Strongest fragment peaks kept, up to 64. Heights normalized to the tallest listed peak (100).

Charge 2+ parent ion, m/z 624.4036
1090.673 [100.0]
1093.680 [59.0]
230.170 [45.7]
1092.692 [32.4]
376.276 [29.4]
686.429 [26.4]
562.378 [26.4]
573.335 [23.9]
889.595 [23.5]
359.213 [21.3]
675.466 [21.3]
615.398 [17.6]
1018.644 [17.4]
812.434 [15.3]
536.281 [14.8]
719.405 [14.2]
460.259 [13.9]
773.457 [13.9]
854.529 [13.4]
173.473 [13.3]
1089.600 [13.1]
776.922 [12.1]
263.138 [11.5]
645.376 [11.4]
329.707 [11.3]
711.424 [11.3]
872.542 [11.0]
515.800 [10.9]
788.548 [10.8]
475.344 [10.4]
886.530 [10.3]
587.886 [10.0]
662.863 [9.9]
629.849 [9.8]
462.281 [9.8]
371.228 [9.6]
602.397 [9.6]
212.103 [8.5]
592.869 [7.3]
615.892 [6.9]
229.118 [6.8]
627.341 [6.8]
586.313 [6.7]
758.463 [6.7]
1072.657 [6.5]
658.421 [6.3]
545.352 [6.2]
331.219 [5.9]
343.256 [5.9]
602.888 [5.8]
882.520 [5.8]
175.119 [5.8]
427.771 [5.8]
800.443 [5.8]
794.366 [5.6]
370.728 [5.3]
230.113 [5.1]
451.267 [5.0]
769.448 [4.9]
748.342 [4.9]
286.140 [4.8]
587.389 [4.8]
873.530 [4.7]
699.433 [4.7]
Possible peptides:
  [TMT6plex]-ETLLSVK[TMT6plex] | high, 99%
Chemical formula: C51[13C]8H104N10[15N]2O16
Mass error: +1.9 ppm
Matched intensity: 38%
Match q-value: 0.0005
Observed mass: 1246.793 Da
Order not shown by the fragments: none
Annotated peaks:
tag ion: 230.170
a1: 331.219
b1: 359.213
y1: 376.276
b2: 460.259
y2: 475.344
a3: 545.352
y3: 562.378
b3: 573.335
p-H2O²⁺: 615.398
p-NH3²⁺: 615.892
y4-NH3: 658.421
y4: 675.466
b4: 686.429
b5: 773.457
y5: 788.548
b6-H2O: 854.529
b6: 872.542
y6: 889.595

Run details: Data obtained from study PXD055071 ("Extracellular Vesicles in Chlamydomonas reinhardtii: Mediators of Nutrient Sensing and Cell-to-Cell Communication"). The material is from Chlamydomonas reinhardtii. Enzyme used for proteolysis: trypsin. These are HCD spectra acquired on Orbitrap Fusion.